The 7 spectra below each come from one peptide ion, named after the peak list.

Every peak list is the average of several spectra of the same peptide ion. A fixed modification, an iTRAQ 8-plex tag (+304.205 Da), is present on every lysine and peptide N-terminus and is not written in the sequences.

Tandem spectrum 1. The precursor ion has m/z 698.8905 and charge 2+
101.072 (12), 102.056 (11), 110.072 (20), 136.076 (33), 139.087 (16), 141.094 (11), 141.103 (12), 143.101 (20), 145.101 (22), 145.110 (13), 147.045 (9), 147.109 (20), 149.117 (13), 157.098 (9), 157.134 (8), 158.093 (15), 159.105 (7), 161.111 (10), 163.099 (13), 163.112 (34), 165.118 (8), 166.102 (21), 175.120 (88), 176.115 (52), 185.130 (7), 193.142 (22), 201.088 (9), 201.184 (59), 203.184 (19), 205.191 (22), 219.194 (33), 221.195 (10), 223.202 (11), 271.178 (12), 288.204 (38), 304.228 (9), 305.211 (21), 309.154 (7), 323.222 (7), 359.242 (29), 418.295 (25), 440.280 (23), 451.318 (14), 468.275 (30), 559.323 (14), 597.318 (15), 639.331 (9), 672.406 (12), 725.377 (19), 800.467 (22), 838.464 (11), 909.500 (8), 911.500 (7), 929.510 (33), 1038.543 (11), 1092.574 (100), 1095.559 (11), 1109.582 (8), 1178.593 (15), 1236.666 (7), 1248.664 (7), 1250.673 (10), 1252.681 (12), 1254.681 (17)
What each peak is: {"y1": 175.120, "y2": 288.204, "y3": 359.242, "y5": 559.323, "y6": 672.406, "y7": 800.467, "y8": 929.510, "b1": 468.275, "b2": 597.318, "b3": 725.377, "b4": 838.464, "b5": 909.500, "b6": 1038.543, "b7": 1109.582, "y1-NH3": 158.093, "y2-NH3": 271.178, "y8-H2O": 911.500, "a1": 440.280, "internal LA-CO": 157.134, "internal LA": 185.130, "internal AE": 201.088, "Imm-Q": 101.072, "Imm-E": 102.056, "Imm-Y": 136.076, "whole tag": 305.211}
Putative peptide: YEQLAEAIR
How sure: 0.99
Molecular formula: C55[13C]7H101N16[15N]O19; Intensity explained: 40%; Species: Escherichia coli; Order not fixed by the main ion series: none

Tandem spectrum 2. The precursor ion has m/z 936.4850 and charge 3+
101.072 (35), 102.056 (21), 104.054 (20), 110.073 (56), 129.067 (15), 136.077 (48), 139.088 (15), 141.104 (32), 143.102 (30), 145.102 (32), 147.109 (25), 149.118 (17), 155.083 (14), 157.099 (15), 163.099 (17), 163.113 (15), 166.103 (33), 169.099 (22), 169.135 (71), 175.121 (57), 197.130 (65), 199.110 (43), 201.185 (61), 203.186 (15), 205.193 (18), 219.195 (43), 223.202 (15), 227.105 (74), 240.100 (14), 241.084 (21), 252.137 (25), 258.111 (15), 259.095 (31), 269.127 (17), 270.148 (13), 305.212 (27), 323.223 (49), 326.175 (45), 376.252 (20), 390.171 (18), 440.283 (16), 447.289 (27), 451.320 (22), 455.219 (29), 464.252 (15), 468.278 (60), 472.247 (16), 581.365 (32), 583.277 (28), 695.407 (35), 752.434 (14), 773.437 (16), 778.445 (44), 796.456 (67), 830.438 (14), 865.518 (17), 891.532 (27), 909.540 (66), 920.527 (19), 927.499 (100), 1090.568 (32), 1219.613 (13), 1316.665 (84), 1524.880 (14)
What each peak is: {"y1": 175.121, "y7": 830.438, "y8": 927.499, "y8++": 464.252, "y9": 1090.568, "y10": 1219.613, "y11": 1316.665, "b1": 468.278, "b2": 581.365, "b3": 695.407, "b4": 796.456, "b5": 909.540, "b4-H2O": 778.445, "b5-H2O": 891.532, "a1": 440.283, "internal PGN": 269.127, "internal PVE": 326.175, "internal PEY": 390.171, "internal PVEE": 455.219, "internal PVEEQ": 583.277, "Imm-Q": 101.072, "Imm-E": 102.056, "Imm-Y": 136.077, "whole tag": 305.212}
Putative peptide: YINTIPVEEQPEYPGNLELER
How sure: 0.99
Molecular formula: C119[13C]7H195N30[15N]O41; Intensity explained: 46%; Species: Escherichia coli; Order not fixed by the main ion series: P6-Q10, G15-E20

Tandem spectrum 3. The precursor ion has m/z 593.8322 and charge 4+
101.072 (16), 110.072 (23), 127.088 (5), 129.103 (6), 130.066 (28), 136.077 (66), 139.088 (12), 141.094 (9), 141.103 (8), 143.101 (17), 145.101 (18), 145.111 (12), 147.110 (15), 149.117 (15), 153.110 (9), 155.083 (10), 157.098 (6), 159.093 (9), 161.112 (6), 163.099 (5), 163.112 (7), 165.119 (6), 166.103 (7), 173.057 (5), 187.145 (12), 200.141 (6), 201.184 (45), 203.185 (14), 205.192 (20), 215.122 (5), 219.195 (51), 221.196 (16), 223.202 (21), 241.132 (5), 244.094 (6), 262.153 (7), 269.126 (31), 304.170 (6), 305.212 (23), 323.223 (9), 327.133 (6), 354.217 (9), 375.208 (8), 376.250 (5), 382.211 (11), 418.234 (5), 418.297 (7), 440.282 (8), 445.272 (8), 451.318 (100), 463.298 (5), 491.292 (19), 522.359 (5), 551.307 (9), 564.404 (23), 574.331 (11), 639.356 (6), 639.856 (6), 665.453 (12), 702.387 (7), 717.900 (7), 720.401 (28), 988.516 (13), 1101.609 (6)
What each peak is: {"y1": 451.318, "y2": 564.404, "y3": 665.453, "b1": 491.292, "b3": 720.401, "b6": 988.516, "b7": 1101.609, "b2-H2O": 574.331, "b3-H2O": 702.387, "a1": 463.298, "internal N[+0.9840]GA": 244.094, "internal PGN": 269.126, "internal PGNI": 382.211, "Imm-Q": 101.072, "Imm-Y": 136.077, "Imm-W": 159.093, "whole tag": 305.212}
Putative peptide: WTQPGNIVTN[+0.9840]GAYTLK
How sure: 0.90
Molecular formula: C94[13C]14H170N26[15N]2O31; Intensity explained: 42%; Species: Escherichia coli; Order not fixed by the main ion series: T2-Q3, P4-N6, V8-Y13

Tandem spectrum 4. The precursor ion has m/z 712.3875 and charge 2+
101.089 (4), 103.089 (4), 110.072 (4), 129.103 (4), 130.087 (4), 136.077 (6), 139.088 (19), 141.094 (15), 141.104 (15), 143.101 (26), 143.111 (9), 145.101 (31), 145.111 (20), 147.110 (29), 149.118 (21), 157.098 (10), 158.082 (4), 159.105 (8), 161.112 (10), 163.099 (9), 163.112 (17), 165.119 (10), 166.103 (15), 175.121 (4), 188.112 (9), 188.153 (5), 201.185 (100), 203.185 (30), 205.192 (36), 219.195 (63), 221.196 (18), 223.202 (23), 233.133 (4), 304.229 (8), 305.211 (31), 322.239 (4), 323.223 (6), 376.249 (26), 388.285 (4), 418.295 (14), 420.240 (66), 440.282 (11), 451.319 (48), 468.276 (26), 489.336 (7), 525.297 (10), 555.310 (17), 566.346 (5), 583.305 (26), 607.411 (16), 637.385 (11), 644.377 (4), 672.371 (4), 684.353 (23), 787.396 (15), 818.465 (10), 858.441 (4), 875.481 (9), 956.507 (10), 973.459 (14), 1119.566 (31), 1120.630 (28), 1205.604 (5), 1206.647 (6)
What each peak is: {"y1": 451.319, "y2": 566.346, "y3": 637.385, "y6": 956.507, "b1": 468.276, "b2": 525.297, "b3": 672.371, "b4": 787.396, "b5": 858.441, "b6": 973.459, "a1": 440.282, "a3": 644.377, "Imm-Y": 136.077, "whole tag": 305.211}
Putative peptide: YGFDADK
How sure: 0.99
Molecular formula: C51[13C]14H98N14[15N]2O19; Intensity explained: 18%; Species: Escherichia coli; Order not fixed by the main ion series: none

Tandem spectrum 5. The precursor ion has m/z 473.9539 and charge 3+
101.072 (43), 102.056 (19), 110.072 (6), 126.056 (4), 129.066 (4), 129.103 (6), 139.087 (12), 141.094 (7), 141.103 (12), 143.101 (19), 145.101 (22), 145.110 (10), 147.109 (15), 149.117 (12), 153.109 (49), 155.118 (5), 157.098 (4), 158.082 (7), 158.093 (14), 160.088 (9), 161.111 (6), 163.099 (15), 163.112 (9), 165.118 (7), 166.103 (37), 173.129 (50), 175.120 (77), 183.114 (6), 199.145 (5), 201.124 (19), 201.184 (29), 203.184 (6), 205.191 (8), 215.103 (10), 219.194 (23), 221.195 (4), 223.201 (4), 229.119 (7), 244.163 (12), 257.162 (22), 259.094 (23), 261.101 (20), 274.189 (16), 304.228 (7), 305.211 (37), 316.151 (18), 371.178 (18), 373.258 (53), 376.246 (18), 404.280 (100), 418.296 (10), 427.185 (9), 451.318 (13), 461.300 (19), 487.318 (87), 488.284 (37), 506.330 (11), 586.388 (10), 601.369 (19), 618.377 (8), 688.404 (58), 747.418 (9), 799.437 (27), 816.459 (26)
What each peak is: {"y1": 175.120, "y2": 274.189, "y3": 373.258, "y4": 488.284, "y5": 601.369, "y6": 688.404, "y7": 816.459, "b1": 404.280, "y1-NH3": 158.093, "y2-NH3": 257.162, "y7-NH3": 799.437, "b2-H2O": 487.318, "b3-H2O": 586.388, "internal TV-CO": 173.129, "internal TV-H2O": 183.114, "internal VV": 199.145, "internal TV": 201.124, "internal DV": 215.103, "internal LD": 229.119, "internal SLD": 316.151, "Imm-Q": 101.072, "whole tag": 305.211}
Putative peptide: VTVQSLDVVR
How sure: 0.99
Molecular formula: C55[13C]7H110N17[15N]O19; Intensity explained: 58%; Species: Escherichia coli; Order not fixed by the main ion series: T2-V3

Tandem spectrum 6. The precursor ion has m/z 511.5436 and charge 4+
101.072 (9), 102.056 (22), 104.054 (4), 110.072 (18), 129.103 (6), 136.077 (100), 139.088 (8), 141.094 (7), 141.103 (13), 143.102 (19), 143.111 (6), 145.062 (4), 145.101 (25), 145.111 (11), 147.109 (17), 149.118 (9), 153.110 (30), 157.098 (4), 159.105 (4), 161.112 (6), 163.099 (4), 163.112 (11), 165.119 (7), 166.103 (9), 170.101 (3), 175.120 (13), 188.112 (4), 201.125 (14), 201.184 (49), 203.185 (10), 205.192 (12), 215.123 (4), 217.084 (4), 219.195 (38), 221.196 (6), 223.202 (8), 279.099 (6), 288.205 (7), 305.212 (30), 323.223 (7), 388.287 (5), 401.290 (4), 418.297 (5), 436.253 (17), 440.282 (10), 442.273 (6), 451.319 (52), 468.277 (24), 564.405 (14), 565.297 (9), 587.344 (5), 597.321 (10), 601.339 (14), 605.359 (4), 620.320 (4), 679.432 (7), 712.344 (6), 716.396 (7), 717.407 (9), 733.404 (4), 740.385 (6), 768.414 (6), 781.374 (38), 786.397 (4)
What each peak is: {"y1": 451.319, "y2": 564.405, "y3": 679.432, "b1": 468.277, "b2": 597.321, "b3": 712.344, "b5++": 601.339, "b7++": 740.385, "a1": 440.282, "internal N[+0.9840]GK": 605.359, "internal N[+0.9840]GKY": 768.414, "Imm-E": 102.056, "Imm-Y": 136.077, "whole tag": 305.212}
Putative peptide: YEN[+0.9840]GKYDIK
How sure: 0.99
Molecular formula: C72[13C]21H147N20[15N]3O27; Intensity explained: 36%; Species: Escherichia coli; Order not fixed by the main ion series: G4-K5

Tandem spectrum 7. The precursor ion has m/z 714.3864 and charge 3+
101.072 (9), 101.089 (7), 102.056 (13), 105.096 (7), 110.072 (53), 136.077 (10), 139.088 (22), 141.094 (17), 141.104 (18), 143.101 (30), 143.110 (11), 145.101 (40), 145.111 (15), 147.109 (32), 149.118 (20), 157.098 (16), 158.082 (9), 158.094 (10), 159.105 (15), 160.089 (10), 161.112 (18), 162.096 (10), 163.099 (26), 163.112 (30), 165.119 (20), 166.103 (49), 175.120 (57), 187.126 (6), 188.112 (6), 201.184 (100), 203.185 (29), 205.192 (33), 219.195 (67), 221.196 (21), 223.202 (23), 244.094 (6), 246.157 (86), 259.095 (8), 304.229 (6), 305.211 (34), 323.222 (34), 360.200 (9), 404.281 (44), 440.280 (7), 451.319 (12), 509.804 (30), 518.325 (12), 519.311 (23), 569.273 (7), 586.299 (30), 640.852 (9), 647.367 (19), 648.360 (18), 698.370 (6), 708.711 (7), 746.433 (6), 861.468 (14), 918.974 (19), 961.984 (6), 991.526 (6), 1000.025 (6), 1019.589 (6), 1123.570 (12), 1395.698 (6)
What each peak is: {"y1": 175.120, "y2": 246.157, "y3": 360.200, "y5": 586.299, "y6++": 509.804, "y8++": 640.852, "y9++": 698.370, "b1": 404.281, "b2": 518.325, "b3": 647.367, "b4": 746.433, "b5": 861.468, "b7": 1123.570, "y1-NH3": 158.094, "y5-NH3": 569.273, "b6-NH3": 991.526, "precursor-NH3+++": 708.711, "Imm-E": 102.056, "whole tag": 305.211}
Putative peptide: VNEVN[+0.9840]FDKPENAR
How sure: 0.99
Molecular formula: C79[13C]14H149N25[15N]2O30; Intensity explained: 31%; Species: Escherichia coli; Order not fixed by the main ion series: F6-D7, P9-E10

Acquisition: The material is from Escherichia coli. Fragmentation was carried out by HCD.